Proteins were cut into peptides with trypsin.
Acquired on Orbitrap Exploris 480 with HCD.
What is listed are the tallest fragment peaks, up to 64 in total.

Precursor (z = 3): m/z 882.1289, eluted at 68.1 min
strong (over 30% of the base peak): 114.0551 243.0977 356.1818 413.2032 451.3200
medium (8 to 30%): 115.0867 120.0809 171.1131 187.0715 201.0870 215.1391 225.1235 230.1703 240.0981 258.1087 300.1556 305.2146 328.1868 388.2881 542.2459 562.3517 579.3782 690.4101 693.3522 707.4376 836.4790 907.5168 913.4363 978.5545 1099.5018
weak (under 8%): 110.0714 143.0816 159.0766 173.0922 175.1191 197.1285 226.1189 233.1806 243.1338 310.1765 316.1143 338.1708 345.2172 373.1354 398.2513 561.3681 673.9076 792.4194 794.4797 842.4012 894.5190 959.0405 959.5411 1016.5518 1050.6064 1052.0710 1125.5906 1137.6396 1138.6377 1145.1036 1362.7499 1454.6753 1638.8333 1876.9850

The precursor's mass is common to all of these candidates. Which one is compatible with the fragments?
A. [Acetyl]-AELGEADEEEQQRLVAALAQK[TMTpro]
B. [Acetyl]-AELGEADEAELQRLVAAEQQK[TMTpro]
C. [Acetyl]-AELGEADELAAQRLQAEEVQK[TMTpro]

Select B ([Acetyl]-AELGEADEAELQRLVAAEQQK[TMTpro]). Matched fragment ions of the b and y series: 12 for A, 19 for B and 12 for C.

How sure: 99%
Interpreted peaks: 114.0551 (b1) | 115.0867 (int(AA-CO)) | 143.0816 (int(AA)) | 159.0766 (int(GE-CO)) | 171.1131 (int(LG)) | 173.0922 (int(EA-CO)) | 187.0715 (int(GE)) | 201.0870 (int(EA)) | 215.1391 (int(EL-CO)) | 225.1235 (int(EL-H2O)) | 240.0981 (int(EQ-H2O)) | 243.0977 (b2) | 243.1338 (int(EL)) | 258.1087 (int(EQ)) | 300.1556 (int(ELG)) | 305.2146 (whole tag) | 316.1143 (int(EAD)) | 328.1868 (a3) | 338.1708 (b3-H2O) | 356.1818 (b3) | 373.1354 (int(GEAD)) | 398.2513 (int(LQR)) | 413.2032 (b4) | 451.3200 (y1) | 542.2459 (b5) | 561.3681 (y2-H2O) | 562.3517 (y2-NH3) | 579.3782 (y2) | 673.9076 (y9(2+)) | 690.4101 (y3-NH3) | 707.4376 (y3) | 794.4797 (y11(2+)) | 836.4790 (y4) | 894.5190 (y13(2+)) | 907.5168 (y5) | 959.0405 (y14(2+)) | 959.5411 (y14(2+) iso1) | 978.5545 (y6) | 1016.5518 (y15(2+)) | 1052.0710 (y16(2+)) | 1145.1036 (y18(2+)) | 1454.6753 (b13)